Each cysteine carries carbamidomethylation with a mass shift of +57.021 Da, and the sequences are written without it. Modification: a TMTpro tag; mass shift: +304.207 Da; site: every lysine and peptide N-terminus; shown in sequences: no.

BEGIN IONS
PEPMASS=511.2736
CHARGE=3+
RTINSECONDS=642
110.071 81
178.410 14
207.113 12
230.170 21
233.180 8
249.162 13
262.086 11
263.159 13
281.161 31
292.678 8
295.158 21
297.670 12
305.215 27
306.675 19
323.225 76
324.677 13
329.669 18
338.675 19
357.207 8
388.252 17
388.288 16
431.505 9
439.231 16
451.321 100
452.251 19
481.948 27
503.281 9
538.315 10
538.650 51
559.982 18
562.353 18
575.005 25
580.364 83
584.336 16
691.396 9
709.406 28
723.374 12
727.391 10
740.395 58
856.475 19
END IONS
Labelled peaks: y1 at 451.32, y2 at 580.36, Imm-H at 110.07, y3 at 709.41, tag ion at 305.22, b2++ at 295.16, b1 at 452.25, y4 at 856.48, b3++ at 338.68, y2-H2O at 562.35, b3-H2O++ at 329.67, y3-H2O at 691.40
First choice: M[Oxidation]HSFEEK (confidence 0.99)
Theoretical neutral mass: 1530.7998 Da; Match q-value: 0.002; Source protein: FAS-associated factor 2 (FAF2, Q96CS3); Location: 140-146

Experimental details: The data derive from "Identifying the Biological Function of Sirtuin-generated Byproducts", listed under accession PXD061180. The sample was obtained from Homo sapiens. Recorded for this sample: strain: HCT116; material: cell lysate; extract: soluble fraction after 48-58 °C heat gradient; multiplexed treatments: water control, O-acetyl-ADP-ribose, ADP-ribose, nicotinamide, NAD, AMP (1 mM each). Digestion was done with trypsin. MS/MS on Orbitrap Fusion Lumos, fragmentation by HCD.